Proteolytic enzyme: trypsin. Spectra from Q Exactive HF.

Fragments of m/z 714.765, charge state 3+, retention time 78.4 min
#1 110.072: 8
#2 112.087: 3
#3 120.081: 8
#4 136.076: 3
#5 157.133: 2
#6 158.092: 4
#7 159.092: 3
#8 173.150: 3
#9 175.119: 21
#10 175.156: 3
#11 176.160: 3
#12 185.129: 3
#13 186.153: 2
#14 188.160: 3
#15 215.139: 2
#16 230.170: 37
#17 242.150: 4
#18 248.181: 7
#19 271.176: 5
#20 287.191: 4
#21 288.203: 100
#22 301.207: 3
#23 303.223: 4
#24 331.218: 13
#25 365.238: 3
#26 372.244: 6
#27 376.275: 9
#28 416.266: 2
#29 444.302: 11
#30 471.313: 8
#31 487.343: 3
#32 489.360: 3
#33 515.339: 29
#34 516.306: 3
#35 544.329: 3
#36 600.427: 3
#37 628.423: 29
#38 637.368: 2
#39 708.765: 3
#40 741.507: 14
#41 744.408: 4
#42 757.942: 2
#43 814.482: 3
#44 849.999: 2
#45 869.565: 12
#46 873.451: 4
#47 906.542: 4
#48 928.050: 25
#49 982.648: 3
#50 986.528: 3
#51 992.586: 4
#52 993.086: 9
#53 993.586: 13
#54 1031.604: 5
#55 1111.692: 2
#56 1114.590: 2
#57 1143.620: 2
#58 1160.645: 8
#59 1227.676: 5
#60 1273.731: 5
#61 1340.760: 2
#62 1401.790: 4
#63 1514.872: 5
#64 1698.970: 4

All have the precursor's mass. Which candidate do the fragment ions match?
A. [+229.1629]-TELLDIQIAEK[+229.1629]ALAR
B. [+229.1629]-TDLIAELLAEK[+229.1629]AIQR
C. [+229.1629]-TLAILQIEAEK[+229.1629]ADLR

C

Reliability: 99%
What each peak is:
- 112.087: immonium R-NH3
- 157.133: int(LA-CO)
- 158.092: y1-NH3
- 175.119: y1
- 185.129: int(LA)
- 230.170: tag ion
- 242.150: int(LQ)
- 271.176: y2-NH3
- 288.203: y2
- 303.223: a1
- 331.218: b1
- 416.266: y5^2
- 444.302: b2
- 487.343: a3
- 515.339: b3
- 516.306: y7^2
- 544.329: int(K[+229.1629]AD)
- 600.427: a4
- 628.423: b4
- 637.368: y9^2
- 708.765: precursor-H2O^3
- 741.507: b5
- 757.942: y11^2
- 814.482: y12^2
- 849.999: y13^2
- 869.565: b6
- 906.542: y14^2
- 928.050: b13^2
- 982.648: b7
- 1031.604: y7
- 1111.692: b8
- 1143.620: y8-NH3
- 1160.645: y8
- 1273.731: y9
- 1401.790: y10
- 1514.872: y11